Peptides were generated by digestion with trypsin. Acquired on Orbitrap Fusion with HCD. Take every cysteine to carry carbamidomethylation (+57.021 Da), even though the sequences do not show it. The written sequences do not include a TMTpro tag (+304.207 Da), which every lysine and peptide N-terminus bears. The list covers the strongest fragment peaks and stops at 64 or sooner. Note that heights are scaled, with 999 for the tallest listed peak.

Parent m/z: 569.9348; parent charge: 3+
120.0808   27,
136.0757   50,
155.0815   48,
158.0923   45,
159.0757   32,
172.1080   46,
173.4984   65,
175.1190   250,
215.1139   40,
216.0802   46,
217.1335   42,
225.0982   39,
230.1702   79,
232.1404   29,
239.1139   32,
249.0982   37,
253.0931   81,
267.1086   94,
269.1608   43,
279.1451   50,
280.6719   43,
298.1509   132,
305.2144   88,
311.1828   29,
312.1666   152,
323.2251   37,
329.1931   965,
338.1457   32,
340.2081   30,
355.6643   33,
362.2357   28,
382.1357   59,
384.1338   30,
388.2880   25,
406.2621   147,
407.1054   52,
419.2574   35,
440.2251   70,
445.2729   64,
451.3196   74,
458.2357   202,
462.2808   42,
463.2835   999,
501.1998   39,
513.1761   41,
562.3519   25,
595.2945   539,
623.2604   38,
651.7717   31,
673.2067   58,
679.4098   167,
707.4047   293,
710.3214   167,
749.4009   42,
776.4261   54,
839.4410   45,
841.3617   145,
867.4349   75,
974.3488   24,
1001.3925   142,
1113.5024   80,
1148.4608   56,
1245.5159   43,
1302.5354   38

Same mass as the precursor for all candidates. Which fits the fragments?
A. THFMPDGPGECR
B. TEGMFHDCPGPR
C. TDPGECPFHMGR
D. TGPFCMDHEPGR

Option D.

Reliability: 0.99
Identified fragments: 120.08 imm F, 155.08 internal GP, 158.09 y1-NH3, 175.12 y1, 215.11 y2-NH3, 225.10 internal DH-CO, 232.14 y2, 239.11 internal HE-CO, 249.10 internal HE-H2O, 253.09 internal DH, 267.11 internal HE, 298.15 y5 2+, 305.21 intact tag, 311.18 y3-H2O, 312.17 y3-NH3, 329.19 y3, 355.66 y6 2+, 382.14 internal DHE, 384.13 internal MDH, 406.26 b1, 407.11 internal CMD, 440.23 y4-H2O, 445.27 b2-H2O, 458.24 y4, 463.28 b2, 501.20 y8 2+, 513.18 internal MDHE, 595.29 y5, 623.26 y10 2+, 651.77 y11 2+, 679.41 a4, 707.40 b4, 710.32 y6, 839.44 a5, 841.36 y7, 867.43 b5, 1001.39 y8, 1113.50 b7, 1148.46 y9, 1245.52 y10, 1302.54 y11